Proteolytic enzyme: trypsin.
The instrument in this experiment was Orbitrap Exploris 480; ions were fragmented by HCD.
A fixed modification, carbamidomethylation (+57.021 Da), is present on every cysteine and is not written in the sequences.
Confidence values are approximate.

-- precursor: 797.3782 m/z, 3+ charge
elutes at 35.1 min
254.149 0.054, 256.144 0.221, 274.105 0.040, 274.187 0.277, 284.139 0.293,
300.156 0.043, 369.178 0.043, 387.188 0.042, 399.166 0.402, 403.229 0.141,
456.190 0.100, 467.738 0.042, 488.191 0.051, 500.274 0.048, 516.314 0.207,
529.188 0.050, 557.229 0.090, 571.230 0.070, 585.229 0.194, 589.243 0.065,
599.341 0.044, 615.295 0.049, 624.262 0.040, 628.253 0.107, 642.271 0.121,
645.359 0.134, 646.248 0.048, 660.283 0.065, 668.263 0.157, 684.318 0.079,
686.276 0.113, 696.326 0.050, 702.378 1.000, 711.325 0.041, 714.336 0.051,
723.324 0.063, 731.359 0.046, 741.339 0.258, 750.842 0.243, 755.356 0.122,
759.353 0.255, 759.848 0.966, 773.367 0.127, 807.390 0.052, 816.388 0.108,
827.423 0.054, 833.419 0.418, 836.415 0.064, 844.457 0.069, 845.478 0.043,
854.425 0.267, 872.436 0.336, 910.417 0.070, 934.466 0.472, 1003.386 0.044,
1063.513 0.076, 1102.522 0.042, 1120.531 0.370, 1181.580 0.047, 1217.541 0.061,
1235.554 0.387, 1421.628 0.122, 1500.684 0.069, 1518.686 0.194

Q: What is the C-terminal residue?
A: Arginine, i.e. R.

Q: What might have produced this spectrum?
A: VASDDGTLLPWDGETMGELEVR
Reliability: secure, 99%

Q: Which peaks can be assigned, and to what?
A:
ion	m/z
int PW-CO	256.144
int ASD	274.105
y(2)	274.187
int PW	284.139
int GEL	300.156
int DGTL	387.188
int PWD	399.166
y(3)	403.229
int PWDG	456.190
y(8)^2+	467.738
y(4)	516.314
int PWDGE	585.229
b(7)-H2O	628.253
y(5)	645.359
int PWDGET	686.276
y(6)	702.378
y(12)^2+	711.325
a(8)	731.359
b(8)-H2O	741.339
y(13)-H2O^2+	750.842
b(8)	759.353
y(13)^2+	759.848
y(14)-H2O^2+	807.390
y(14)^2+	816.388
y(7)	833.419
b(9)-H2O	854.425
b(9)	872.436
y(8)	934.466
y(9)	1063.513
y(10)-H2O	1102.522
y(10)	1120.531
y(11)-H2O	1217.541
y(11)	1235.554
y(12)	1421.628
y(13)-H2O	1500.684
y(13)	1518.686

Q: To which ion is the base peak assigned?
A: Ion y(6) is the peak at m/z 702.378: the last 6 residues (GELEVR), charge 1+.